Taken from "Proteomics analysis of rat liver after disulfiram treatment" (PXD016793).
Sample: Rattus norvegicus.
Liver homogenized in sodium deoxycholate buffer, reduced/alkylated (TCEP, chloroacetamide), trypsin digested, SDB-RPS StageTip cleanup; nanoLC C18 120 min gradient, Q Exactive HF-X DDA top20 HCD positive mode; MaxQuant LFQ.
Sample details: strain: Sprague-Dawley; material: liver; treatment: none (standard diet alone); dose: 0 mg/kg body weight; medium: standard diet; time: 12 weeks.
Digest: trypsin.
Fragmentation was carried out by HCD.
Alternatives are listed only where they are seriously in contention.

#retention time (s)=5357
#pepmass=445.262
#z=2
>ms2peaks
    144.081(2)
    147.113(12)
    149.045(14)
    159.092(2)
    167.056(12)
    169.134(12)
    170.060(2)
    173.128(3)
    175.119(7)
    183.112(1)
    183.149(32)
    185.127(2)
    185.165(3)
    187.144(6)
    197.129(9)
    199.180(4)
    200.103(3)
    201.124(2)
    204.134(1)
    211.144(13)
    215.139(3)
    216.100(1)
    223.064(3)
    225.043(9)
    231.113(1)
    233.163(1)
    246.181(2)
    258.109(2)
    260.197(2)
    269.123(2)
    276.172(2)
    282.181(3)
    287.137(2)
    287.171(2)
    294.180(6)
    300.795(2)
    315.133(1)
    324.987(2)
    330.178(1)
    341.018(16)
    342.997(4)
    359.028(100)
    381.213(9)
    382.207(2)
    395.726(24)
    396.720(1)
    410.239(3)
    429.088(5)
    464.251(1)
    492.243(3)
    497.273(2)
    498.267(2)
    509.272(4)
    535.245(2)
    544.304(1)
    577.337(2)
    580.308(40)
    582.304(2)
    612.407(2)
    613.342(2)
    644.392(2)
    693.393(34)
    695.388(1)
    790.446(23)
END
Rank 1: VPLAQSFK - near certain
Theoretical neutral mass: 888.5069 Da
Bonds covered: 7 of 7
Peaks accounted for:
m/z 147.11: y(1)
m/z 169.13: a(2)
m/z 197.13: b(2)
m/z 269.12: internal AQS-H2O
m/z 276.17: y(2)-H2O
m/z 282.18: internal PLA
m/z 287.14: internal AQS
m/z 294.18: y(2)
m/z 381.21: y(3)
m/z 395.73: y(7)++
m/z 410.24: internal PLAQ
m/z 492.24: y(4)-NH3
m/z 497.27: internal PLAQS
m/z 509.27: y(4)
m/z 580.31: y(5)
m/z 693.39: y(6)
m/z 790.45: y(7)